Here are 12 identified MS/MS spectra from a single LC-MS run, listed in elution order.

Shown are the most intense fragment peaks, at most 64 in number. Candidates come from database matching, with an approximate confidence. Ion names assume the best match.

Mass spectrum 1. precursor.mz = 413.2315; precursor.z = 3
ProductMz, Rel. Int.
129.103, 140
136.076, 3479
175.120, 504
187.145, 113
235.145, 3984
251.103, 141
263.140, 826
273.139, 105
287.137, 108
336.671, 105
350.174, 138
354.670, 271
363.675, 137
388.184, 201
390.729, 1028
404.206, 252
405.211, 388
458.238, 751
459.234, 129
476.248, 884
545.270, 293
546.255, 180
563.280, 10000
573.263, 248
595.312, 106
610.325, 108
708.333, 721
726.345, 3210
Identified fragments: 175.120: y(1) | 458.238: y(4) | 573.263: y(5) | 287.137: y(5)^2 | 390.729: b(7)^2
Putative IDs: {"RRPAIADPGER": "strong"}
Bonds covered: 3 of 10; Observed mass: 1236.673 Da

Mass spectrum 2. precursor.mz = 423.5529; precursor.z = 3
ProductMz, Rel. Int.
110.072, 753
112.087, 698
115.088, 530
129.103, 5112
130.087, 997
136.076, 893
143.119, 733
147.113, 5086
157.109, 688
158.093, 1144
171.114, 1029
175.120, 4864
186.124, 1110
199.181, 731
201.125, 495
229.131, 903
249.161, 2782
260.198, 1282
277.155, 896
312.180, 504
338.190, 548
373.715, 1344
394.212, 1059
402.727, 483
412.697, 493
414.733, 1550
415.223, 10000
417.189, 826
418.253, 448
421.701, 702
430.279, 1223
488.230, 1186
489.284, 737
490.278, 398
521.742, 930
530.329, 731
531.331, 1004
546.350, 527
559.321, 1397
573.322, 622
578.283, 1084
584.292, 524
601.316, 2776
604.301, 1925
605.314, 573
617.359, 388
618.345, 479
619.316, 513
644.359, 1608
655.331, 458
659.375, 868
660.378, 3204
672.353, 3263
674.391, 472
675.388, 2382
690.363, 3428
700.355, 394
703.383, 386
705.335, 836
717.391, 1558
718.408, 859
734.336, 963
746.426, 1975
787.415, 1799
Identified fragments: 175.120: y(1) | 312.180: y(2) | 705.335: y(5) | 421.701: y(6)^2 | 521.742: y(8)^2 | 578.283: y(9)^2 | 157.109: y(1)-18 | 158.093: y(1)-17 | 412.697: y(6)-18^2 | 199.181: a(2) | 110.072: imm(H) | 112.087: imm(R-17) | 136.076: imm(Y)
Putative IDs: {"ILAEHTYEHR": "strong"}
Bonds covered: 6 of 9; Observed mass: 1267.637 Da

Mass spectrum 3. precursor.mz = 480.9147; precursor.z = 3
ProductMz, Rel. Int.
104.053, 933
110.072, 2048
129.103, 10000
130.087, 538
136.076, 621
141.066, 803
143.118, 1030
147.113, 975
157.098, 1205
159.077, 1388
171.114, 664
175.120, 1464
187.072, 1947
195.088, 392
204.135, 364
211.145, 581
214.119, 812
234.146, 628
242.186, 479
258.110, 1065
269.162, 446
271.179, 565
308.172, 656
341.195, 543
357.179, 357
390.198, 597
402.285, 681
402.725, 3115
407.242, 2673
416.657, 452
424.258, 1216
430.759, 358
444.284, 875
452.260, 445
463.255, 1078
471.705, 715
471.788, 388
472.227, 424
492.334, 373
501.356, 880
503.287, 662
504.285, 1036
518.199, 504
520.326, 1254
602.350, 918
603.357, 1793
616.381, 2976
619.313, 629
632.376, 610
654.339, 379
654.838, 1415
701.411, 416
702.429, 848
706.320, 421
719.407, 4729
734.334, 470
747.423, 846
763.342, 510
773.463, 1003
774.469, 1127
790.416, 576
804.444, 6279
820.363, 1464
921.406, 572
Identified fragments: 147.113: y(1) | 204.135: y(2) | 341.195: y(3) | 706.320: y(6) | 763.342: y(7) | 820.363: y(8) | 921.406: y(9) | 195.088: b(2) | 308.172: b(3) | 407.242: b(4) | 520.326: b(5) | 129.103: y(1)-18 | 130.087: y(1)-17 | 804.444: b(9)-18 | 402.725: b(9)-18^2 | 492.334: a(5) | 110.072: imm(H) | 136.076: imm(Y)
Putative IDs: {"HGLVLTGGSDYHGK": "very strong"}
Bonds covered: 10 of 13; Observed mass: 1439.722 Da

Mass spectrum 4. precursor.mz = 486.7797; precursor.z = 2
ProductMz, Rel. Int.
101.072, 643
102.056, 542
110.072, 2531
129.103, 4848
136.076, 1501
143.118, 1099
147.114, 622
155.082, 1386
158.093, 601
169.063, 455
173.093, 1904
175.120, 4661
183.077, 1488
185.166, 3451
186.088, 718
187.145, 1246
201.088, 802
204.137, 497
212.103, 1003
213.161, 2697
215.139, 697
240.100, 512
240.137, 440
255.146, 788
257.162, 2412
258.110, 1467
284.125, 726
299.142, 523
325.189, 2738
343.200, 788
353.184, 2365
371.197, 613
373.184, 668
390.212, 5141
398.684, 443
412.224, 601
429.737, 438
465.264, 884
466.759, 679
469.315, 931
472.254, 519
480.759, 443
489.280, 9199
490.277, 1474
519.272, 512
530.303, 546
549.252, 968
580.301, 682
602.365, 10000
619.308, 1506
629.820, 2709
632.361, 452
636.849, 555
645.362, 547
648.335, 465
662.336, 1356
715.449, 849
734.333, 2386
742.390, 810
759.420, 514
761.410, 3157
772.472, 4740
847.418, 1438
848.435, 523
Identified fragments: 175.120: y(1) | 390.212: y(3) | 489.280: y(4) | 602.365: y(5) | 715.449: y(6) | 772.472: y(7) | 201.088: b(2) | 258.110: b(3) | 371.197: b(4) | 158.093: y(1)-17 | 373.184: y(3)-17 | 472.254: y(4)-17 | 183.077: b(2)-18 | 240.100: b(3)-18 | 353.184: b(4)-18 | 102.056: a(1) | 173.093: a(2) | 343.200: a(4) | 185.166: internal LV-28 | 213.161: internal LV | 101.072: imm(Q)
Putative IDs: {"EAGLLVSQR": "very strong"}
Bonds covered: 6 of 8; Observed mass: 971.545 Da

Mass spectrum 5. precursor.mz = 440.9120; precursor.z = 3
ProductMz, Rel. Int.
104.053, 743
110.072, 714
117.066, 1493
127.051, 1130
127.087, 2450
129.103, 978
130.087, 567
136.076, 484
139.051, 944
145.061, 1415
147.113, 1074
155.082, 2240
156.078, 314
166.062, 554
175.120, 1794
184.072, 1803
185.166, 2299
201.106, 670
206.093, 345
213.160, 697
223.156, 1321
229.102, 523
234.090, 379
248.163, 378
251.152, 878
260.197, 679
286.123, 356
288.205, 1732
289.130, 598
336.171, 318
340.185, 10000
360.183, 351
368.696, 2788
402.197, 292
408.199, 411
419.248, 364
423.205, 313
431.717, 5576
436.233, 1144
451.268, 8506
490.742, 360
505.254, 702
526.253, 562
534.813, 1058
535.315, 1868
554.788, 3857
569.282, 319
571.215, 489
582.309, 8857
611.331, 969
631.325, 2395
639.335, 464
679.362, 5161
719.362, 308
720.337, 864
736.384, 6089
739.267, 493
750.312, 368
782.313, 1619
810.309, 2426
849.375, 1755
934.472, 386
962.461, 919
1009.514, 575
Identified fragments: 147.113: y(1) | 260.197: y(2) | 505.254: y(8)^2 | 554.788: y(9)^2 | 611.331: y(10)^2 | 213.160: b(2) | 129.103: y(1)-18 | 130.087: y(1)-17 | 934.472: y(7)-18 | 185.166: a(2) | 136.076: imm(Y)
Putative IDs: {"VIVGYREDELK": "strong"}
Bonds covered: 5 of 10; Observed mass: 1319.714 Da
Likely co-fragmented peptide: GSGPMYLR, 2+, precursor 440.72. Ions: 145.061: b(2) | 175.120: y(1) | 288.205: y(2) | 451.268: y(3) | 582.309: y(4) | 679.362: y(5) | 736.384: y(6)

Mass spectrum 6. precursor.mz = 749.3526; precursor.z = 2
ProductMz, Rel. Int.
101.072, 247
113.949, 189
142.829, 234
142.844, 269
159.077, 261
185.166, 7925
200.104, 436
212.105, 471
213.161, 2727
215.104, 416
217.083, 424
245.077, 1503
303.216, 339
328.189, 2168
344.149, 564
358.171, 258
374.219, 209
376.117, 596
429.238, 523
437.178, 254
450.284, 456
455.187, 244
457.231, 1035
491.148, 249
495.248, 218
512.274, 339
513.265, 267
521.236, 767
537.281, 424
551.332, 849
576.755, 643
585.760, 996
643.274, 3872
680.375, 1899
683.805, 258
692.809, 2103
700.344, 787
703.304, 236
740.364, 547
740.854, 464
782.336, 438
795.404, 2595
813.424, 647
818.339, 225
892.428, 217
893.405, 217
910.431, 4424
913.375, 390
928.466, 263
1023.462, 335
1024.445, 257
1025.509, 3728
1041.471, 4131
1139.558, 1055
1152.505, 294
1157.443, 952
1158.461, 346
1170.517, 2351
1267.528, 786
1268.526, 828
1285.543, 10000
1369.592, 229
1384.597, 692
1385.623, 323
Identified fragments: 303.216: y(2) | 450.284: y(3) | 551.332: y(4) | 680.375: y(5) | 795.404: y(6) | 910.431: y(7) | 1041.471: y(8) | 521.236: y(8)^2 | 1170.517: y(9) | 585.760: y(9)^2 | 1285.543: y(10) | 643.274: y(10)^2 | 692.809: y(11)^2 | 213.161: b(2) | 328.189: b(3) | 457.231: b(4) | 703.304: b(6) | 892.428: y(7)-18 | 893.405: y(7)-17 | 1023.462: y(8)-18 | 1024.445: y(8)-17 | 1152.505: y(9)-18 | 576.755: y(9)-18^2 | 1267.528: y(10)-18 | 1268.526: y(10)-17 | 683.805: y(11)-18^2 | 185.166: a(2) | 429.238: a(4) | 215.104: internal VD | 217.083: internal DE-28 | 245.077: internal DE | 344.149: internal VDE | 376.117: internal DEM | 491.148: internal DEMD
Putative IDs: {"LVDEMDDETFRK": "very strong"}
Bonds covered: 10 of 11; Observed mass: 1496.691 Da
Likely co-fragmented peptide: GTAQNPDIYYQAR, 2+, precursor 748.86. Ions: 159.077: b(2) | 358.171: b(4) | 374.219: y(3) | 537.281: y(4) | 700.344: y(5) | 813.424: y(6) | 1025.509: y(8) | 1139.558: y(9)

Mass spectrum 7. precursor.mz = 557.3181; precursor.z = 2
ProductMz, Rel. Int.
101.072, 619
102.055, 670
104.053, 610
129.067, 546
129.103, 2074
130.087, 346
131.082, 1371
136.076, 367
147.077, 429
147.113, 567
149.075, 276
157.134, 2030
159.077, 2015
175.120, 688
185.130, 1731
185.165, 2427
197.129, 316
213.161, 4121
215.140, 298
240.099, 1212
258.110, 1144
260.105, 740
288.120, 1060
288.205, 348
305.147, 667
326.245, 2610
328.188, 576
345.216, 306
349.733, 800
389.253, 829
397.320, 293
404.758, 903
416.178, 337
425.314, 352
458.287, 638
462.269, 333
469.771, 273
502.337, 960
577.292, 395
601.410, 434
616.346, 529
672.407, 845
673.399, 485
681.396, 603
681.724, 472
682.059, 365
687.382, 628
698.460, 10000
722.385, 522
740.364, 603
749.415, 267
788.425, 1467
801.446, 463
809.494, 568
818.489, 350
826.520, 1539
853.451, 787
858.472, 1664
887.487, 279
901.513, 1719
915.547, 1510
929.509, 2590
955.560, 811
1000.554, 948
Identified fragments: 175.120: y(1) | 672.407: y(6) | 801.446: y(7) | 858.472: y(8) | 929.509: y(9) | 1000.554: y(10) | 185.130: b(2) | 157.134: a(2) | 102.055: imm(E)
Putative IDs: {"LAAGEDVVLAR": "strong"}
Bonds covered: 6 of 10; Observed mass: 1112.622 Da
Likely co-fragmented peptide: SAEQPVLTIR, 2+, precursor 557.32. Ions: 159.077: b(2) | 288.120: b(3) | 288.205: y(2) | 389.253: y(3) | 416.178: b(4) | 502.337: y(4) | 601.410: y(5) | 698.460: y(6) | 826.520: y(7) | 955.560: y(8)

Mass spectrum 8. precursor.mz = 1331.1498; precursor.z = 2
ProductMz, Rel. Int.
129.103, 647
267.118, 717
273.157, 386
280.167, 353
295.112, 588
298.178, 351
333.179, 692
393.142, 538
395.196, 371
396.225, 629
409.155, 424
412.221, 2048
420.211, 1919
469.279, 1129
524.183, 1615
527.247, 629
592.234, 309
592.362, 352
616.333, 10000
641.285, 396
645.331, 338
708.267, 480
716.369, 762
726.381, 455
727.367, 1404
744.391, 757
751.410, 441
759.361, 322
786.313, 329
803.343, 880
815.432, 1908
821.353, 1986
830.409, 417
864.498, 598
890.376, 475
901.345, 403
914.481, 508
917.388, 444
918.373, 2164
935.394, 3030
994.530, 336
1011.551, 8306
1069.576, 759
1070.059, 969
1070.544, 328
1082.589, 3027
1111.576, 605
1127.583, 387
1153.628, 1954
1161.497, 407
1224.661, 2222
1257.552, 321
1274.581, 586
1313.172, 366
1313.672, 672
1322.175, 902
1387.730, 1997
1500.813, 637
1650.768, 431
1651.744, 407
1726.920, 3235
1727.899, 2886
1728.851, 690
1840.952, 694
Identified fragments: 333.179: y(3) | 420.211: y(4) | 616.333: y(6) | 744.391: y(7) | 815.432: y(8) | 1011.551: y(10) | 1082.589: y(11) | 1153.628: y(12) | 1224.661: y(13) | 1387.730: y(14) | 1500.813: y(15) | 1726.920: y(17) | 1840.952: y(18) | 1069.576: y(21)^2 | 295.112: b(2) | 409.155: b(3) | 524.183: b(4) | 708.267: b(6) | 821.353: b(7) | 935.394: b(8) | 1161.497: b(10) | 1274.581: b(11) | 1650.768: b(15) | 726.381: y(7)-18 | 727.367: y(7)-17 | 994.530: y(10)-17 | 803.343: b(7)-18 | 917.388: b(8)-18 | 918.373: b(8)-17 | 1257.552: b(11)-17 | 267.118: a(2) | 273.157: internal SGK | 280.167: internal PSL-18 | 298.178: internal PSL | 393.142: internal YND | 396.225: internal PVAQ | 412.221: internal PSLN | 469.279: internal PVSGK | 645.331: internal PELYAA
Putative IDs: {"MYNDPSLNPELYAAAPVAQPVSGKE": "very strong"}
Bonds covered: 17 of 24; Observed mass: 2660.285 Da

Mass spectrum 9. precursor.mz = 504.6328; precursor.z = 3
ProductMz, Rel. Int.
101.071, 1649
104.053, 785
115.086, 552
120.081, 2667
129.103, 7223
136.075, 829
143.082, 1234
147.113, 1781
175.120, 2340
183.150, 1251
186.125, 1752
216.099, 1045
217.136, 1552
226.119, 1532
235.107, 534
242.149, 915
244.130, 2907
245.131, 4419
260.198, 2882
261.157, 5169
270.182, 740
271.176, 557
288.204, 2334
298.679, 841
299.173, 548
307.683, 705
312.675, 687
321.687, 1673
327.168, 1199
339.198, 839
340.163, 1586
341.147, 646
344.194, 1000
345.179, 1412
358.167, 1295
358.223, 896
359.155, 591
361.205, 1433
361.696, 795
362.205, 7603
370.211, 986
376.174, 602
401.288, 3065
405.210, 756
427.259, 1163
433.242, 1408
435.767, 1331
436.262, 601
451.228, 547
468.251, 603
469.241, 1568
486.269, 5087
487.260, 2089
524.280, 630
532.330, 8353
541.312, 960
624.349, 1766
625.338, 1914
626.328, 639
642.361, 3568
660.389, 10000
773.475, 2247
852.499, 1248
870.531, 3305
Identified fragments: 175.120: y(1) | 288.204: y(2) | 401.288: y(3) | 532.330: y(4) | 660.389: y(5) | 773.475: y(6) | 870.531: y(7) | 435.767: y(7)^2 | 186.125: b(2) | 541.312: b(5) | 642.361: b(6) | 321.687: b(6)^2 | 370.211: b(7)^2 | 852.499: b(8) | 271.176: y(2)-17 | 524.280: b(5)-17 | 624.349: b(6)-18 | 625.338: b(6)-17 | 312.675: b(6)-18^2 | 361.205: b(7)-18^2 | 361.696: b(7)-17^2 | 216.099: internal NT | 217.136: internal ML-28 | 242.149: internal IQ | 245.131: internal ML | 101.071: imm(Q) | 104.053: imm(M)
Putative IDs: {"GKIQNTPLQMLLR": "very strong"}
Bonds covered: 9 of 12; Observed mass: 1510.877 Da

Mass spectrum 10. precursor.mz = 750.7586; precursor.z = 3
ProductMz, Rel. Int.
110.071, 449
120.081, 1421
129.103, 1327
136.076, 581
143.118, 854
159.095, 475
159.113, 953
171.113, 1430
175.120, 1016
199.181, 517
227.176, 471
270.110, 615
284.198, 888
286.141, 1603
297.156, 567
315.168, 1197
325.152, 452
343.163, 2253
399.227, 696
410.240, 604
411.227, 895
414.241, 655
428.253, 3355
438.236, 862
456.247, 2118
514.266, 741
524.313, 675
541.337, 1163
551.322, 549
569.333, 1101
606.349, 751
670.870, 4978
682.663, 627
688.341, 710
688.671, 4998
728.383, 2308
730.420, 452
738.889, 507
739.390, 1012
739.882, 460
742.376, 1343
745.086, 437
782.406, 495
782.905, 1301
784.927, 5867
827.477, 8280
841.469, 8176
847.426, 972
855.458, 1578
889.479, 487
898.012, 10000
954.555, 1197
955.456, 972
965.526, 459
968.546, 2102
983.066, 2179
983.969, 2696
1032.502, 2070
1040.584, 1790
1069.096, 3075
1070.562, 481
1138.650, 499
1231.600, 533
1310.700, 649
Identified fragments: 175.120: y(1) | 730.420: y(7) | 827.477: y(8) | 414.241: y(8)^2 | 606.349: y(11)^2 | 670.870: y(12)^2 | 728.383: y(13)^2 | 784.927: y(14)^2 | 841.469: y(15)^2 | 898.012: y(16)^2 | 954.555: y(17)^2 | 983.066: y(18)^2 | 1040.584: y(19)^2 | 1069.096: y(20)^2 | 171.113: b(2) | 286.141: b(3) | 343.163: b(4) | 456.247: b(5) | 569.333: b(6) | 325.152: b(4)-18 | 438.236: b(5)-18 | 551.322: b(6)-18 | 143.118: a(2) | 315.168: a(4) | 428.253: a(5) | 541.337: a(6) | 745.086: precursor-17^3 | 199.181: internal LL-28 | 227.176: internal LL | 270.110: internal DPG | 284.198: internal GLL | 399.227: internal DGLL | 514.266: internal LDER
Putative IDs: {"LGDGLLILDERLDPGSLNALR": "very strong"}
Bonds covered: 13 of 20; Observed mass: 2249.254 Da

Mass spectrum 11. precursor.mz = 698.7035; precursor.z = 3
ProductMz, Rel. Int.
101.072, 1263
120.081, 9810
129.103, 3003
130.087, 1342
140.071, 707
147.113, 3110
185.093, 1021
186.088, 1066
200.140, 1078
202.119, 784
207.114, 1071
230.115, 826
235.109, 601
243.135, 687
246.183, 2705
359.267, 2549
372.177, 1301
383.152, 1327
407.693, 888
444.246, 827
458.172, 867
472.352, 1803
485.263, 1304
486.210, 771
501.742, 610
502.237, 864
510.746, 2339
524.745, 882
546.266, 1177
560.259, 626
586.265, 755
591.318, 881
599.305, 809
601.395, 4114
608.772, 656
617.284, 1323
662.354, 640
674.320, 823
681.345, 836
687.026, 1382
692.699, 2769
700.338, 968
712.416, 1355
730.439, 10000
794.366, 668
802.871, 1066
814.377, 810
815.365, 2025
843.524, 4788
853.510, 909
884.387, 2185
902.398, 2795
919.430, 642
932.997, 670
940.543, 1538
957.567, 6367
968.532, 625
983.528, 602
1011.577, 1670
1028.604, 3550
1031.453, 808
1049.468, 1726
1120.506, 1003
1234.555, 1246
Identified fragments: 147.113: y(1) | 246.183: y(2) | 359.267: y(3) | 472.352: y(4) | 601.395: y(5) | 730.439: y(6) | 843.524: y(7) | 957.567: y(8) | 1028.604: y(9) | 932.997: y(16)^2 | 983.528: y(17)^2 | 230.115: b(2) | 919.430: b(8) | 129.103: y(1)-18 | 130.087: y(1)-17 | 940.543: y(8)-17 | 1011.577: y(9)-17 | 458.172: b(4)-18 | 586.265: b(5)-18 | 700.338: b(6)-17 | 814.377: b(7)-18 | 815.365: b(7)-17 | 407.693: b(7)-18^2 | 902.398: b(8)-17 | 1049.468: b(9)-17 | 524.745: b(9)-18^2 | 1120.506: b(10)-17 | 560.259: b(10)-18^2 | 1234.555: b(11)-17 | 617.284: b(11)-18^2 | 674.320: b(12)-17^2 | 802.871: b(14)-18^2 | 101.072: a(1) | 202.119: a(2) | 692.699: precursor-18^3 | 186.088: internal AN | 207.114: internal SF-28 | 235.109: internal SF | 243.135: internal LE | 372.177: internal LEE | 444.246: internal KLDS | 485.263: internal LEEI | 120.081: imm(F)
Putative IDs: {"QTDMKLDSFANLEEILVK": "very strong"}
Bonds covered: 12 of 17; Observed mass: 2093.089 Da

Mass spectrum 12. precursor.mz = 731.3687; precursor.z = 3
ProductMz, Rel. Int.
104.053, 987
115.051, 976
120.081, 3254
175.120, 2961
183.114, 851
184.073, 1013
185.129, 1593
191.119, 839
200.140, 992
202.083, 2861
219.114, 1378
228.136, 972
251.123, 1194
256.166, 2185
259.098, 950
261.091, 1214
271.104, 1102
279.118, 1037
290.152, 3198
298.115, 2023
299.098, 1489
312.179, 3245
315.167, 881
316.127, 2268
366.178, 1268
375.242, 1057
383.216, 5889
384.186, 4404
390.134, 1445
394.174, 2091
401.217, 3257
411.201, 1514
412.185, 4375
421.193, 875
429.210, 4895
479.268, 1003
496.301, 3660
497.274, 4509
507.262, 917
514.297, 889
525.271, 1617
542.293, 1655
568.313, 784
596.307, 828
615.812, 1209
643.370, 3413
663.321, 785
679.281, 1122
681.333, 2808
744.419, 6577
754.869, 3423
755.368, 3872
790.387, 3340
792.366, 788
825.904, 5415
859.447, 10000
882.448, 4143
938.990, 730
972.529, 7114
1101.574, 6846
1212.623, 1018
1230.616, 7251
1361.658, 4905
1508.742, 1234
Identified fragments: 175.120: y(1) | 312.179: y(2) | 383.216: y(3) | 496.301: y(4) | 643.370: y(5) | 744.419: y(6) | 859.447: y(7) | 972.529: y(8) | 1101.574: y(9) | 1230.616: y(10) | 615.812: y(10)^2 | 1361.658: y(11) | 681.333: y(11)^2 | 754.869: y(12)^2 | 790.387: y(13)^2 | 825.904: y(14)^2 | 882.448: y(15)^2 | 938.990: y(16)^2 | 115.051: b(2) | 202.083: b(3) | 316.127: b(4) | 429.210: b(5) | 542.293: b(6) | 184.073: b(3)-18 | 298.115: b(4)-18 | 299.098: b(4)-17 | 411.201: b(5)-18 | 412.185: b(5)-17 | 525.271: b(6)-17 | 596.307: b(7)-17 | 401.217: a(5) | 514.297: a(6) | 185.129: internal LA | 191.119: internal AF-28 | 200.140: internal NL-28 | 219.114: internal AF | 228.136: internal NL | 251.123: internal FM-28 | 256.166: internal LAA | 261.091: internal ME | 279.118: internal FM | 290.152: internal AAF | 315.167: internal SNL | 390.134: internal MEE | 421.193: internal AAFM | 104.053: imm(M) | 120.081: imm(F) | 755.368: y(12)^2 M+1
Putative IDs: {"GGSNLLAAFMEELDTFLAHR": "very strong"}
Bonds covered: 18 of 19; Observed mass: 2191.084 Da

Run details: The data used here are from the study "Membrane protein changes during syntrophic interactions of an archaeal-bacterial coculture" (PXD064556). Species in the dataset: Nitratidesulfovibrio vulgaris str. Hildenborough and Methanococcus maripaludis S2. Cleaved with trypsin. Spectra were acquired by HCD fragmentation; the instrument was Orbitrap Exploris 480.